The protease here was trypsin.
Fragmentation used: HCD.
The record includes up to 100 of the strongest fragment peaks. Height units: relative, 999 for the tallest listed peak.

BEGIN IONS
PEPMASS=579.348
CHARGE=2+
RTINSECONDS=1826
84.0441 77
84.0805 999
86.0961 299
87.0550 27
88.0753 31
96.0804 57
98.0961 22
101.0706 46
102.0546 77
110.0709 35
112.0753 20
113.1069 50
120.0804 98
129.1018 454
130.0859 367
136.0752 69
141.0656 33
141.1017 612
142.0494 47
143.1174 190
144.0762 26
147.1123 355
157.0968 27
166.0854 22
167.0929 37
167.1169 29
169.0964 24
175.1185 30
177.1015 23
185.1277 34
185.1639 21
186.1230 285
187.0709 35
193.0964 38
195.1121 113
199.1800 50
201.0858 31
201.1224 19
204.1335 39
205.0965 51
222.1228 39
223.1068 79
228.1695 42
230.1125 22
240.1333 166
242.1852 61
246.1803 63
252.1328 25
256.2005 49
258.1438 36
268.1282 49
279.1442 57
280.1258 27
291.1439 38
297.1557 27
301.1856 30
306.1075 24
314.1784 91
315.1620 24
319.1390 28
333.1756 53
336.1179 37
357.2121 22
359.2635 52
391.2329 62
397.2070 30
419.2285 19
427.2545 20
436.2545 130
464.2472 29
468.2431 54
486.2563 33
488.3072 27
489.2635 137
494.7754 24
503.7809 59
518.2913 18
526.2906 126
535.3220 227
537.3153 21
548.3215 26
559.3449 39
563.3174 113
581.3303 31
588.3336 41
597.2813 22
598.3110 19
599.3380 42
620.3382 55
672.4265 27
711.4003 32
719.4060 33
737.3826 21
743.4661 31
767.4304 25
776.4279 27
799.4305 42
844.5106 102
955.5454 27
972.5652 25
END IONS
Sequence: (+57.02)-KQTALAELVK
Posterior probability: 75%
Other candidates: K(+57.02)QTALAELVK 15%
Positional isomers that this scan does not fully resolve.
Peak labels for the leading candidate: 84.0441 is E-H2O immonium, 84.0805 is K-NH3 immonium, 86.0961 is L/I immonium, 101.0706 is Q immonium, 102.0546 is E immonium, 129.1018 is y1-H2O, 130.0859 is y1-NH3, 147.1123 is y1, 186.1230 is b1, 228.1695 is y2-H2O, 246.1803 is y2, 297.1557 is b2-NH3, 314.1784 is b2, 357.2121 is internal TALA, 359.2635 is y3, 427.2545 is internal LAEL, 488.3072 is y4, 559.3449 is y5, 672.4265 is y6, 743.4661 is y7, 799.4305 is b7, 844.5106 is y8, 955.5454 is y9-NH3, 972.5652 is y9